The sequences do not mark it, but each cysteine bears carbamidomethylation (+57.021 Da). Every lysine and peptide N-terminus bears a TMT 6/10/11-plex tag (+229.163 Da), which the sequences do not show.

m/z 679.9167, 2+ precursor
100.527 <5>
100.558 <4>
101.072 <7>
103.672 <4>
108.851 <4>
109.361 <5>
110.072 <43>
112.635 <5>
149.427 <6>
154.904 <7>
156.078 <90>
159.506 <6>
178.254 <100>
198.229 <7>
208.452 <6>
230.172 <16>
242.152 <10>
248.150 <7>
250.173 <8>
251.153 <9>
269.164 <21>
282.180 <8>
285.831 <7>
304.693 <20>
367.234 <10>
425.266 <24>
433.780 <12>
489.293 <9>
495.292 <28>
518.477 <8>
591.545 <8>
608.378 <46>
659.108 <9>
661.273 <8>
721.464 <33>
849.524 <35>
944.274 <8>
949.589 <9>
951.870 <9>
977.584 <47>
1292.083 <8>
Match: HQLLQQILH, high
Mass error: +11.4 ppm; Share of listed intensity explained: 61%; Backbone bonds with an ion: 8 of 8; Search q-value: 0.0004; Protein's organism: Desulfitobacterium hafniense; Precursor neutral mass: 1357.819 Da; Termini: one end was not made by the enzyme; Stretches of unproven order: none
Peak labels: 101.072 -> Imm-Q; 110.072 -> Imm-H; 156.078 -> y1; 230.172 -> whole tag; 242.152 -> int. QL; 251.153 -> y2-H2O; 269.164 -> y2; 367.234 -> b1; 425.266 -> b5(2+); 489.293 -> b6(2+); 495.292 -> b2; 608.378 -> b3; 721.464 -> b4; 849.524 -> b5; 949.589 -> a6; 977.584 -> b6

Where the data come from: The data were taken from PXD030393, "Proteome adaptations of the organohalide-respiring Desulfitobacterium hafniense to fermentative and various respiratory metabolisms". Source organism: Desulfitobacterium hafniense DCB-2. Sample conditions: strain: DCB-2; material: cells; extract: OFF-Gel peptide fraction; fraction: 10. The sample was digested using trypsin. Recorded with HCD fragmentation (instrument: Orbitrap Fusion Lumos).